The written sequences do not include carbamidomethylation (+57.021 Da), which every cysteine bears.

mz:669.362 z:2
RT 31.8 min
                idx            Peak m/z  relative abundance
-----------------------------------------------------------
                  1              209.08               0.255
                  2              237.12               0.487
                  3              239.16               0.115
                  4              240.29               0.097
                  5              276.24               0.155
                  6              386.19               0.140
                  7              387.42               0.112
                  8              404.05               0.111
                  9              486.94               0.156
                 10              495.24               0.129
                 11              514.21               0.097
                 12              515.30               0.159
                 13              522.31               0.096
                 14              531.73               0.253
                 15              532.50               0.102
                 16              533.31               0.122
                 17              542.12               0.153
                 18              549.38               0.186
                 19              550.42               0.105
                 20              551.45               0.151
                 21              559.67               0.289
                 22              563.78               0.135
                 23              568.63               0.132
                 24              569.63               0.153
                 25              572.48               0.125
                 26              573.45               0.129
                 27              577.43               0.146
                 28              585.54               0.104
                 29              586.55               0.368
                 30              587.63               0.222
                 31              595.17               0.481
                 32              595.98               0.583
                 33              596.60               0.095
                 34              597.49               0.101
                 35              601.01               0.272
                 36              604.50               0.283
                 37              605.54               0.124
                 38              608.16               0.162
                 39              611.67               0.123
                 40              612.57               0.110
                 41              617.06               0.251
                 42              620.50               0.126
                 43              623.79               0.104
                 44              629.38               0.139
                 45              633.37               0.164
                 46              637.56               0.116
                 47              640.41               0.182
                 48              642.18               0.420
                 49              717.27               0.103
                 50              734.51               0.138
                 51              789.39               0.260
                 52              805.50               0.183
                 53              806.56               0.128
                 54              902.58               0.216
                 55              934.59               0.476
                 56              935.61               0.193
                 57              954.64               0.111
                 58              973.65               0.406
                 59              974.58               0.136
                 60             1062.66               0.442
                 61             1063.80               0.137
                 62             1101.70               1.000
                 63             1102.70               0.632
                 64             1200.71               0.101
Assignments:
m/z 237.12: b2
m/z 276.24: y2
m/z 515.30: y4-H2O
m/z 533.31: y4
m/z 549.38: b5
m/z 551.45: y10++
m/z 595.98: b11++
m/z 601.01: y11++
m/z 604.50: y5
m/z 605.54: y5 M+1
m/z 734.51: b7
m/z 789.39: y7
m/z 805.50: b8
m/z 902.58: y8
m/z 934.59: b9
m/z 935.61: b9 M+1
m/z 973.65: y9
m/z 974.58: y9 M+1
m/z 1062.66: b10
m/z 1063.80: b10 M+1
m/z 1101.70: y10
m/z 1102.70: y10 M+1
m/z 1200.71: y11
What it could be:
- HVKAINAAEQKE: high, 99%
Mods: none | Calculated monoisotopic mass: 1336.7099 Da | Intensity explained: 51% | Backbone bonds with an ion: 10 of 11 | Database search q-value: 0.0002 | Source protein: Alanine--tRNA ligase (ala1, O13914) | Position in protein: 826-837 | Protein's organism: Schizosaccharomyces pombe | Precursor neutral mass: 1336.709 Da

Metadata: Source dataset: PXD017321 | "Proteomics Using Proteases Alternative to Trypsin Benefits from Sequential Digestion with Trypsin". organism=Schizosaccharomyces pombe OY26. Run on LTQ Orbitrap Elite, fragmented with CID. Low-resolution MS/MS; allow 0.5 m/z on fragment masses.